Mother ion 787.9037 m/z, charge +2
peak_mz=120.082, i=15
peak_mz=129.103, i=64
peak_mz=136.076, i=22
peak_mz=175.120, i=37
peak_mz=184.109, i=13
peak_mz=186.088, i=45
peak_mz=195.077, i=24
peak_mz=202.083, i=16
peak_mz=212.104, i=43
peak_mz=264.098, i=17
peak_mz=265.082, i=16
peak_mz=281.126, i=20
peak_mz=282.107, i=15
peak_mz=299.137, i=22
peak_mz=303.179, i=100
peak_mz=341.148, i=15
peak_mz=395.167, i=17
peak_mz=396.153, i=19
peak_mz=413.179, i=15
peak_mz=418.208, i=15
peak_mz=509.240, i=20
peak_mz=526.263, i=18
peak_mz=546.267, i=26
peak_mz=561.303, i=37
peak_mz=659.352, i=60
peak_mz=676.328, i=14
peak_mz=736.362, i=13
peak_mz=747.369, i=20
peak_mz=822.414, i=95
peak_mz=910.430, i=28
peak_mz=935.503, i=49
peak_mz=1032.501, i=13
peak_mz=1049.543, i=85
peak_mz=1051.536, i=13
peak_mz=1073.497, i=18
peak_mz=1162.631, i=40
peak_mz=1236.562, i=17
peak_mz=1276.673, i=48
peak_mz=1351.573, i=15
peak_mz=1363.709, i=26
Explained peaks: y1 at 175.120 | y2 at 303.179 | y3 at 418.208 | y4 at 546.267 | y5 at 659.352 | y6 at 822.414 | y7 at 935.503 | y8 at 1049.543 | y9 at 1162.631 | y10 at 1276.673 | y11 at 1363.709 | b2 at 212.104 | b3 at 299.137 | b4 at 413.179 | b5 at 526.263 | b2-NH3 at 195.077 | b3-H2O at 281.126 | b3-NH3 at 282.107 | b4-H2O at 395.167 | b4-NH3 at 396.153 | b5-NH3 at 509.240 | b7-NH3 at 736.362 | a2 at 184.109 | internal SN at 202.083 | imm Y at 136.076
Matches:
  NPSNLNLYLQDQR, probability 0.99
Mods: none
Bonds covered: 11 of 12
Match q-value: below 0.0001
Observed mass: 1573.793 Da
Order not shown by the fragments: N1-P2

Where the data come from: Species of origin: Arabidopsis thaliana. Experimental condition: strain: Col-0; genotype: wild type; material: seedlings (cotyledons); treatment: none (no lincomycin); time: 6 days after sowing; extract: soluble protein fraction. The protease here was trypsin. MS instrument: Q Exactive.